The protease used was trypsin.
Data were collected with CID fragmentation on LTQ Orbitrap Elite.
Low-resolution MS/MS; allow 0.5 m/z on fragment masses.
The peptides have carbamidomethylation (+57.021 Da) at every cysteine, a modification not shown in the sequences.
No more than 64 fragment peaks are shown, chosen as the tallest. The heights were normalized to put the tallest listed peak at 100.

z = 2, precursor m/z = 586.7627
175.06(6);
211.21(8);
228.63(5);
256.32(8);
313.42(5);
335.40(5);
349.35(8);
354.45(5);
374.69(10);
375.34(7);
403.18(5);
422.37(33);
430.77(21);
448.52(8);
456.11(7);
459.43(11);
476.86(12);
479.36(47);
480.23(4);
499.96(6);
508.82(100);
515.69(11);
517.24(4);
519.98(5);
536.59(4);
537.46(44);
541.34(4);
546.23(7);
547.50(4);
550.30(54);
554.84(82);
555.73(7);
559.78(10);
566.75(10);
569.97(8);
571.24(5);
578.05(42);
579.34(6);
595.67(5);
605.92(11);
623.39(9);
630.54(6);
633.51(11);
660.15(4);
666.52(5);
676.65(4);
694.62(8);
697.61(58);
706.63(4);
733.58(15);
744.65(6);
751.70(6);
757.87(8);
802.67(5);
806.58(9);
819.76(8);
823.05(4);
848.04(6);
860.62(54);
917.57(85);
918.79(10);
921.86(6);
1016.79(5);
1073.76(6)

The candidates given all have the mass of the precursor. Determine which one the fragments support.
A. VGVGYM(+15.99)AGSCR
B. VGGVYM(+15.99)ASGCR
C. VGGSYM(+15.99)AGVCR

VGVGYM(+15.99)AGSCR, listed as A. b and y ion matches: 20 for A, 16 for B and 7 for C.

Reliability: near certain, 99%
Assignments:
335.40 → y2
422.37 → y3
479.36 → y4
550.30 → y5
697.61 → y6
349.35 → y6^2+
860.62 → y7
430.77 → y7^2+
917.57 → y8
459.43 → y8^2+
1016.79 → y9
508.82 → y9^2+
1073.76 → y10
537.46 → y10^2+
256.32 → b3
313.42 → b4
623.39 → b6
694.62 → b7
751.70 → b8
733.58 → b8-18
448.52 → a5
666.52 → a7
578.05 → prec-18^2+
480.23 → y4 isotope